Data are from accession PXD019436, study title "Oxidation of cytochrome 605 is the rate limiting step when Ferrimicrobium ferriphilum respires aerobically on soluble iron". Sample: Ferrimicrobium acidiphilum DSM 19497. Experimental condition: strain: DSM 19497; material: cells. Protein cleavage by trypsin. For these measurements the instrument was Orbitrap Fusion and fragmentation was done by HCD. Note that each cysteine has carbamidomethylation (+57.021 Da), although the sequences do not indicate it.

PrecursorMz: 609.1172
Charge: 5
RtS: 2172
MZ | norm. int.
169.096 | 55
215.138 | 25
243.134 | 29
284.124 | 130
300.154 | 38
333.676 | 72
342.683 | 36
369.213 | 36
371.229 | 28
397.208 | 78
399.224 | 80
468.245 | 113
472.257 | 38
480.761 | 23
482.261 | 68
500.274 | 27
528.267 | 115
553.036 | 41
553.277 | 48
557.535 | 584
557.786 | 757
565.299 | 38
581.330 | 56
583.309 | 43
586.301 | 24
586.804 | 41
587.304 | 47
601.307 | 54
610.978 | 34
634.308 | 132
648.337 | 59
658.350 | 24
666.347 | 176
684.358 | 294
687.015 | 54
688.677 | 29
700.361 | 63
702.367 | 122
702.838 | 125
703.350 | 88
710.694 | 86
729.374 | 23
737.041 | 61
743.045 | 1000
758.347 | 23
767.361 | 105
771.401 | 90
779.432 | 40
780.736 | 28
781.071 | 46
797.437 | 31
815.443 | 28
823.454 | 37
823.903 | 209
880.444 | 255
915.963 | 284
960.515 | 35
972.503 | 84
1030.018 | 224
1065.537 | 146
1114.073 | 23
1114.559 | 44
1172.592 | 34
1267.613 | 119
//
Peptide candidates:
1) LEGVTTTIPADLAILEHPDFHAVEHSTK 99%
Mods: none
Calculated mass: 3040.5506 Da
Precursor mass error: -0.3 ppm
Bonds covered: 19 of 27
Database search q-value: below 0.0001
Source protein: biotin carboxylase (accA1, A0A0D8FYI1)
Protein's organism: Ferrimicrobium acidiphilum
Peak assignments: 472.257 y4; 700.361 y6; 771.401 y7; 528.267 y9^2; 1267.613 y11; 634.308 y11^2; 702.838 y12^2; 767.361 y13^2; 823.903 y14^2; 880.444 y15^2; 587.304 y15^3; 915.963 y16^2; 610.978 y16^3; 972.503 y17^2; 1030.018 y18^2; 687.015 y18^3; 1065.537 y19^2; 710.694 y19^3; 1114.073 y20^2; 743.045 y20^3; 780.736 y21^3; 243.134 b2; 300.154 b3; 399.224 b4; 500.274 b5; 702.367 b7; 815.443 b8; 758.347 y13-18^2; 482.261 b5-18; 583.309 b6-18; 684.358 b7-18; 797.437 b8-18; 215.138 a2; 371.229 a4; 169.096 PA internal; 284.124 PAD internal; 397.208 IPAD internal; 468.245 PADLA internal; 581.330 PADLAI internal; 781.071 y21^3 M+1